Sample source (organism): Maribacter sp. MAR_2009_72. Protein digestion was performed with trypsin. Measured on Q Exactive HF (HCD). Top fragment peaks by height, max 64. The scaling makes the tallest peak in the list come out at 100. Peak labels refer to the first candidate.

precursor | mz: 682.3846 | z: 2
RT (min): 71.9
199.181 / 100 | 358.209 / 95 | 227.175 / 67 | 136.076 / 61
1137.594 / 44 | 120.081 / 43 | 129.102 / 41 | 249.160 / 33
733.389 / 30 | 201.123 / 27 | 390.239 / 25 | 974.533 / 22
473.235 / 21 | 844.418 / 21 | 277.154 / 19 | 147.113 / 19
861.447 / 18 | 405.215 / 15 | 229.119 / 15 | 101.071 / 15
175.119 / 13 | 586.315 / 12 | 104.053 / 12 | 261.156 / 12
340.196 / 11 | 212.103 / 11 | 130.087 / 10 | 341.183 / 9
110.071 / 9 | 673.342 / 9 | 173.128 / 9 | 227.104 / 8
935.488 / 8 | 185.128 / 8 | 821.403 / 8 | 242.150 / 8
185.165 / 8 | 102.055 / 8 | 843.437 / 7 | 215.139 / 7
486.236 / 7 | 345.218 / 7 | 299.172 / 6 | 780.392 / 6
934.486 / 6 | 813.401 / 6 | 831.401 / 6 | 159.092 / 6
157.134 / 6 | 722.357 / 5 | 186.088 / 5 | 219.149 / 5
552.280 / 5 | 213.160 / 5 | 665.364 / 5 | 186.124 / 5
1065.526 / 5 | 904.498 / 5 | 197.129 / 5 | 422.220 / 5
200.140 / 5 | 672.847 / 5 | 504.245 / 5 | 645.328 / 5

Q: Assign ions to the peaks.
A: a2 (199.181), y3 (358.209), b2 (227.175), Y immonium (136.076), y9 (1137.594), F immonium (120.081), y1-H2O (129.102), int(IY-CO) (249.160), y6 (733.389), int(LD-CO) (201.123), b3 (390.239), y8 (974.533), y4 (473.235), y7-NH3 (844.418), int(IY) (277.154), y1 (147.113), y7 (861.447), int(YLQ) (405.215), int(LD) (229.119), Q immonium (101.071), y5 (586.315), y2 (261.156), y3-H2O (340.196), int(PN) (212.103), y1-NH3 (130.087), y3-NH3 (341.183), int(LQ) (242.150), y7-H2O (843.437), int(YLQF) (552.280), y7-H2O^2 (422.220), int(QFLD) (504.245)

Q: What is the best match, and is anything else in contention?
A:
1. IIYLQFLDPNK - very strong, 99%

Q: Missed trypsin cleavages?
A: No missed cleavages.

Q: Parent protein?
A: Uncharacterized protein (SAMN05192540_0885, A0A1H4KDC4, Maribacter dokdonensis), residues 222 to 232; it is shared, with other genes numbering 1.

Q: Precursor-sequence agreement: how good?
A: Expected m/z 682.3846; deviation -0.1 ppm.